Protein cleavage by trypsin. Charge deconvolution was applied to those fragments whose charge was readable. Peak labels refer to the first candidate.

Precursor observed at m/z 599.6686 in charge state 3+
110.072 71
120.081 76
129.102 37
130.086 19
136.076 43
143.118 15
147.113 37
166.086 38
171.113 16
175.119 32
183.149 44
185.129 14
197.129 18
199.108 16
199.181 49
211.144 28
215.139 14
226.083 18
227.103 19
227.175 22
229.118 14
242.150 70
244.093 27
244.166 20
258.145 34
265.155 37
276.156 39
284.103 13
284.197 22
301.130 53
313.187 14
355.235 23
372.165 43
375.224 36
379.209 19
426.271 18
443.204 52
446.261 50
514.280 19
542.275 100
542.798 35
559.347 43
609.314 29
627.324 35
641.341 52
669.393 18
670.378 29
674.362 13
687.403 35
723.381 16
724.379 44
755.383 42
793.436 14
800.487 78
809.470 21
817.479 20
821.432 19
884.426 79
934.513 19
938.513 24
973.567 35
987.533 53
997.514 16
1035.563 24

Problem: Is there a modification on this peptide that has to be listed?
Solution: No, there is none to report.

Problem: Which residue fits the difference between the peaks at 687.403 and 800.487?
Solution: The spacing of 113.084 matches leucine or isoleucine (L/I), whose residue mass is 113.084.

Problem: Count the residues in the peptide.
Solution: A total of 16 residues.

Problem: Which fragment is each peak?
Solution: y1 at 147.113; y2 at 276.156; y3 at 375.224; y4 at 446.261; y5 at 559.347; y6 at 687.403; y7 at 800.487; b2 at 301.130; b3 at 372.165; b4 at 443.204; b5 at 542.275; b6 at 641.341; b7 at 755.383; b8 at 884.426; b9 at 997.514; y1-H2O at 129.102; y1-NH3 at 130.086; y2-H2O at 258.145; y6-H2O at 669.393; y6-NH3 at 670.378; a5 at 514.280; internal-AV-CO at 143.118; internal-AV at 171.113; internal-IA at 185.129; internal-IL-CO at 199.181; internal-NE-H2O at 226.083; internal-IL at 227.175; internal-VE at 229.118; internal-LQ at 242.150; internal-NE at 244.093; internal-IAV at 284.197; internal-VVN at 313.187; internal-ILQ at 355.235; internal-HAAV at 379.209; internal-LQIA at 426.271; imm(H) at 110.072; imm(Y) at 136.076

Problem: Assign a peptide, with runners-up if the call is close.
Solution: YHAAVVNEILQIAVEK (prob. 0.99)

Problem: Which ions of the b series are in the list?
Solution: b2, b3, b4, b5, b6, b7, b8 and b9.

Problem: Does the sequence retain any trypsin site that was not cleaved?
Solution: Zero.

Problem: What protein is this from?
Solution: Eukaryotic translation initiation factor 4 gamma 3 isoform X1 (LOC118281452, A0A9R0DKE6, Spodoptera frugiperda), residues 1517 to 1532; the same sequence is also encoded elsewhere (other genes: 1).